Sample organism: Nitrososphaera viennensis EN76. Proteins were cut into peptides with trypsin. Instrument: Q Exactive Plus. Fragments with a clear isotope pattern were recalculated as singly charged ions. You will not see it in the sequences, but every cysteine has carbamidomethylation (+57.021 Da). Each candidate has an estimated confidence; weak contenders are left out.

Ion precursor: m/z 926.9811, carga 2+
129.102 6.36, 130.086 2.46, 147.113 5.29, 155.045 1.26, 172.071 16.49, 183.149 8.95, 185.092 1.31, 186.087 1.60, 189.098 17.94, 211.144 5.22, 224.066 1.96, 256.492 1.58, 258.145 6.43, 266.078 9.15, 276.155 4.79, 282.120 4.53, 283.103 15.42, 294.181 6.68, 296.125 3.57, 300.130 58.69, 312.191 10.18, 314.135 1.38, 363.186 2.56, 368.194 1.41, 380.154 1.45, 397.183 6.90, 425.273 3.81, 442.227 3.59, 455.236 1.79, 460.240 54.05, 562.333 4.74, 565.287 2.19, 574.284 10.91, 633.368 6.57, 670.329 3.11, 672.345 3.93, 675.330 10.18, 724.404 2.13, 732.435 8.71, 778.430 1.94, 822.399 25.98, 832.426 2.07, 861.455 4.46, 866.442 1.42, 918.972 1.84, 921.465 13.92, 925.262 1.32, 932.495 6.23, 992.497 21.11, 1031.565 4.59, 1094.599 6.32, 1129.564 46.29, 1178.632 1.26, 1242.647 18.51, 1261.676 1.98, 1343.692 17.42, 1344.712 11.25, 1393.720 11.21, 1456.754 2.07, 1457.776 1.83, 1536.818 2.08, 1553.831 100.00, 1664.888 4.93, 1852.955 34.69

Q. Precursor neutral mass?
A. Multiplying (m/z − 1.00728) by 2 gives a neutral mass of 1851.948 Da.

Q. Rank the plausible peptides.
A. NGQPITLHAVFTNPSEK
Chance of being right: 99%
Next best: nothing close

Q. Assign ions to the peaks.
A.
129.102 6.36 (y1-H2O), 130.086 2.46 (y1-NH3), 147.113 5.29 (y1), 155.045 1.26 (b2-NH3), 172.071 16.49 (b2), 183.149 8.95 (int(PI-CO)), 185.092 1.31 (int(PS)), 186.087 1.60 (int(GQ)), 189.098 17.94 (?), 211.144 5.22 (int(PI)), 224.066 1.96 (?), 256.492 1.58 (?), 258.145 6.43 (y2-H2O), 266.078 9.15 (?), 276.155 4.79 (y2), 282.120 4.53 (b3-H2O), 283.103 15.42 (b3-NH3), 294.181 6.68 (int(PIT-H2O)), 296.125 3.57 (int(PSE-H2O)), 300.130 58.69 (b3), 312.191 10.18 (int(PIT)), 314.135 1.38 (int(PSE)), 363.186 2.56 (y3), 368.194 1.41 (?), 380.154 1.45 (b4-NH3), 397.183 6.90 (b4), 425.273 3.81 (int(PITL)), 442.227 3.59 (y4-H2O), 455.236 1.79 (int(HAVF)), 460.240 54.05 (y4), 562.333 4.74 (int(PITLH)), 565.287 2.19 (y10^2+), 574.284 10.91 (y5), 633.368 6.57 (int(PITLHA)), 670.329 3.11 (?), 672.345 3.93 (y12^2+), 675.330 10.18 (y6), 724.404 2.13 (b7), 732.435 8.71 (?), 778.430 1.94 (?), 822.399 25.98 (y7), 832.426 2.07 (?), 861.455 4.46 (b8), 866.442 1.42 (?), 918.972 1.84 (?), 921.465 13.92 (y8), 925.262 1.32 (?), 932.495 6.23 (b9), 992.497 21.11 (y9), 1031.565 4.59 (b10), 1094.599 6.32 (?), 1129.564 46.29 (y10), 1178.632 1.26 (b11), 1242.647 18.51 (y11), 1261.676 1.98 (b12-H2O), 1343.692 17.42 (y12), 1344.712 11.25 (?), 1393.720 11.21 (b13), 1456.754 2.07 (?), 1457.776 1.83 (?), 1536.818 2.08 (y14-NH3), 1553.831 100.00 (y14), 1664.888 4.93 (?), 1852.955 34.69 (precursor)

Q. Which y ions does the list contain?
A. y1, y2, y3, y4, y5, y6, y7, y8, y9, y10, y11, y12 and y14.